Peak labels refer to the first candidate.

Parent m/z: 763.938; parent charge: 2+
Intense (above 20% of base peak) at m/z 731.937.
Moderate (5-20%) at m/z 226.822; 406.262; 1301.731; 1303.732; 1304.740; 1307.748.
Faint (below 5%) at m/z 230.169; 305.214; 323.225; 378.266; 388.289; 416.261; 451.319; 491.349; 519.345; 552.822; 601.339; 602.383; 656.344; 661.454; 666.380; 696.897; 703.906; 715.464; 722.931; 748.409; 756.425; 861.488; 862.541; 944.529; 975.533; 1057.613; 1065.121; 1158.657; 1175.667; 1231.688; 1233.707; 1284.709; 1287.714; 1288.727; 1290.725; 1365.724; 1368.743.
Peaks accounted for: 416.261 (y4), 601.339 (y6), 748.409 (y7), 861.488 (y8), 406.262 (b1), 519.345 (b2), 666.380 (b3), 944.529 (y9-CH4SO), 1057.613 (y10-CH4SO), 602.383 (b3-CH4SO), 715.464 (b4-CH4SO), 1175.667 (b9-CH4SO), 378.266 (a1), 491.349 (a2), 731.937 (prec-CH4SO 2+), 305.214 (intact tag)
Putative peptide: (tmtpro)-TLM(ox)IFGQGALR (good)
Modified residues: a TMTpro tag on the N-terminus and oxidation on M3; Elemental formula: C62[13C]7H116N16[15N]2O18S; Explained intensity: 53%

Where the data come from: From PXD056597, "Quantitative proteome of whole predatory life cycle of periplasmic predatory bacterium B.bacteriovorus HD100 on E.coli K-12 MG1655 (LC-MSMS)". Organism: Bdellovibrio bacteriovorus HD100. Recorded for this sample: strain: HD100 and K-12 MG1655; material: cell pellet; genotype: wild type; medium: Ca/HEPES buffer. Proteins were proteolysed with trypsin. Mass spectrometer: Orbitrap Fusion Lumos.